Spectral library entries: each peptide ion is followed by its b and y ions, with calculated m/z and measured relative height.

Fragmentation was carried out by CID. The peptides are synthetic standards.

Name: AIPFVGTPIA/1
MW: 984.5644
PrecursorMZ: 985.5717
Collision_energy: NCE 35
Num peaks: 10
401.2395 2 y4+
429.2496 1 b4+
458.2609 2 y5+
528.3181 8 b5+
557.3293 6 y6+
585.3395 2 b6+
686.3872 75 b7+
783.4399 17 b8+
801.4505 100 y8+
896.5240 24 b9+

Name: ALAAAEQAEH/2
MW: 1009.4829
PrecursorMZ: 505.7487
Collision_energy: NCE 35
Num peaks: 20
156.0768 2 y1+
185.1284 31 b2+
256.1656 34 b3+
285.1194 12 y2+
327.2027 28 b4+
342.6510 6 y6++
356.1565 19 y3+
378.1696 2 y7++
398.2398 37 b5+
413.6881 53 y8++
470.2302 13 y9++
484.2150 39 y4+
527.2824 14 b6+
613.2576 67 y5+
655.3409 13 b7+
684.2947 82 y6+
726.3781 10 b8+
755.3318 66 y7+
826.3690 100 y8+
855.4207 7 b9+

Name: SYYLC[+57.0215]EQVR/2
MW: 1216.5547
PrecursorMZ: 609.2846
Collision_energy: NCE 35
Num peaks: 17
175.1190 3 y1+
251.1026 21 b2+
274.1874 9 y2+
346.1632 2 y5++
402.2459 13 y3+
414.1660 46 b3+
484.2369 100 y7++
527.2500 20 b4+
531.2885 25 y4+
565.7686 3 y8++
687.2807 9 b5+
691.3192 91 y5+
804.4033 65 y6+
816.3232 6 b6+
944.3818 7 b7+
967.4666 66 y7+
1043.4503 17 b8+

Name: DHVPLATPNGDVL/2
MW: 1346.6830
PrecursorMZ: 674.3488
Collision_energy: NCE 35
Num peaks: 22
231.1703 2 y2+
253.0931 2 b2+
352.1616 10 b3+
403.2187 1 y4+
473.2431 2 b9++
501.7538 2 b10++
517.2617 2 y5+
559.2673 13 b11++
562.2984 16 b5+
608.8015 100 b12++
614.3144 61 y6+
616.8353 4 y12++
633.3355 41 b6+
715.3621 36 y7+
734.3832 50 b7+
786.3992 13 y8+
831.4359 1 b8+
945.4789 4 b9+
996.5360 5 y10+
1002.5003 2 b10+
1117.5272 13 b11+
1216.5957 2 b12+